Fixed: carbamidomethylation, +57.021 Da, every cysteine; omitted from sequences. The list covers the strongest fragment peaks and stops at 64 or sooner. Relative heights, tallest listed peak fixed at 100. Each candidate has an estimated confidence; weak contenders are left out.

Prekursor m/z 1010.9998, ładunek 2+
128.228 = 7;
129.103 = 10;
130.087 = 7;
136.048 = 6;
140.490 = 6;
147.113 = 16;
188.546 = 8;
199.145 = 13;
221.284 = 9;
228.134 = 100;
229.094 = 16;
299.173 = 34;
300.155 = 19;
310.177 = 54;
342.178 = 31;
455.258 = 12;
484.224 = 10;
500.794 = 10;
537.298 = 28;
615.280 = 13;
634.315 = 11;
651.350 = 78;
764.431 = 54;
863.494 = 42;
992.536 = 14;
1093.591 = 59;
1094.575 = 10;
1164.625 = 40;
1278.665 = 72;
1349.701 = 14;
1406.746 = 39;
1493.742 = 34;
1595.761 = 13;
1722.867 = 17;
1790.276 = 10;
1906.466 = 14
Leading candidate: [Carbamyl]-ALADNSGANATEVINNIYK
Conf.: 0.70
Measured neutral mass: 2019.985 Da
Marked peaks: 129.10: y1-H2O; 130.09: y1-NH3; 147.11: y1; 228.13: b2; 229.09: internal NN; 299.17: b3; 300.16: internal LAD; 310.18: y2; 342.18: internal INN; 455.26: internal INNI; 537.30: y4; 615.28: b6; 634.32: y5-NH3; 651.35: y5; 764.43: y6; 863.49: y7; 992.54: y8; 1093.59: y9; 1164.63: y10; 1278.67: y11; 1349.70: y12; 1406.75: y13; 1493.74: y14

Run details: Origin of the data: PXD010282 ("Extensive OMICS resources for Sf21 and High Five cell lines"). The study covers Spodoptera frugiperda and Trichoplusia ni. Experimental condition: strain: High Five; material: cells; extract: tryptic peptides, high pH reversed-phase prefractionated; method: MaxQuant Andromeda peak list, HCD FTMS. The digesting enzyme was trypsin. Charge deconvolution was applied to those fragments whose charge was readable.